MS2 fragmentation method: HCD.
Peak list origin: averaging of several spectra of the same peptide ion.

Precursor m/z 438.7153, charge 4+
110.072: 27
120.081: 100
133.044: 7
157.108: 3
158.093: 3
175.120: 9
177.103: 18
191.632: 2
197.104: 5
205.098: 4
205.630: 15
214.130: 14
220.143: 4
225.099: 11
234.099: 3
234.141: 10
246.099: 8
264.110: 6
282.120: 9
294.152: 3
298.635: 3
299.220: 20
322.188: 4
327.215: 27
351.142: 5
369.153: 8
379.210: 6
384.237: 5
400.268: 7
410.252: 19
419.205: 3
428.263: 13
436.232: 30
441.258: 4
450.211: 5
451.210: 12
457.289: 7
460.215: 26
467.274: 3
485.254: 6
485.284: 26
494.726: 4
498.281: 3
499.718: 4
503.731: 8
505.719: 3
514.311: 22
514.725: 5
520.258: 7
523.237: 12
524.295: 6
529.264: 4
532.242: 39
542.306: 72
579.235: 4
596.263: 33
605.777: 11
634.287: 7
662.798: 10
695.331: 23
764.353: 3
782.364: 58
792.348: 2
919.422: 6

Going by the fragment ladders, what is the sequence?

Charge 4+ and m/z 438.7153 put the neutral mass of the precursor at 1750.832 Da.

The y series is read from the C-terminus and starts from water plus a proton (19.018):
y1 175.120: +156.102 = R
y2 322.188: +147.068 = F
y3 379.210: +57.022 = G
y4 436.232: +57.022 = G
y? 596.263: +160.031 = a gap consistent with C + G
y? 695.331: +99.068 = V
y? 782.364: +87.033 = S
y? 919.422: +137.058 = H
Spacing between the final y ion and MH+: 832.42 = an open gap

From a start of one proton (1.007), the b ions read from the N-terminal end:
b2 214.130: +213.123 = a gap consistent with G + R, or N + V
b3 327.215: +113.085 = L/I
b4 428.263: +101.048 = T
b5 485.284: +57.021 = G
b6 542.306: +57.022 = G

Given the precursor mass, the b ion at 542.306 and the y ion at 919.422 break bonds that are 291.12 apart: a gap consistent with Q + Y

So far the sequence reads {213.123}LTGG{291.12}HSV{160.031}GGFR, with masses in place of the unread parts. L is written for L/I.

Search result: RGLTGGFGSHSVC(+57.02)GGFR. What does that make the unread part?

RG weighs 213.123, for the gap of 213.123.
FGS weighs 291.122, for the gap of 291.12.
C(+57.02) weighs 160.031, for the gap of 160.031.
The whole peptide comes to 1750.832 Da, against 1750.832 measured.

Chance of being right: 0.99
Explained peaks: 110.072 -> imm H, 120.081 -> imm F, 133.044 -> imm C(cam), 157.108 -> y(1)-H2O, 158.093 -> y(1)-NH3, 175.120 -> y(1), 177.103 -> internal-GF-CO, 197.104 -> b(2)-NH3, 205.098 -> internal-GF, 205.630 -> b(4)-H2O(2+), 214.130 -> b(2), 225.099 -> internal-SH, 234.141 -> b(5)-H2O(2+), 264.110 -> internal-GSH-H2O, 282.120 -> internal-GSH, 298.635 -> y(5)(2+), 299.220 -> a(3), 322.188 -> y(2), 327.215 -> b(3), 369.153 -> internal-GSHS, 379.210 -> y(3), 400.268 -> a(4), 410.252 -> b(4)-H2O, 419.205 -> y(4)-NH3, 428.263 -> b(4), 436.232 -> y(4), 451.210 -> y(8)-H2O(2+), 457.289 -> a(5), 460.215 -> y(8)(2+), 467.274 -> b(5)-H2O, 485.284 -> b(5), 494.726 -> y(9)-H2O(2+), 503.731 -> y(9)(2+), 514.311 -> a(6), 520.258 -> b(11)-H2O(2+), 523.237 -> y(10)-H2O(2+), 524.295 -> b(6)-H2O, 529.264 -> b(11)(2+), 532.242 -> y(10)(2+), 542.306 -> b(6), 579.235 -> y(5)-NH3, 596.263 -> y(5), 605.777 -> y(11)(2+), 634.287 -> y(12)(2+), 662.798 -> y(13)(2+), 695.331 -> y(6), 764.353 -> y(7)-H2O, 782.364 -> y(7), 919.422 -> y(8)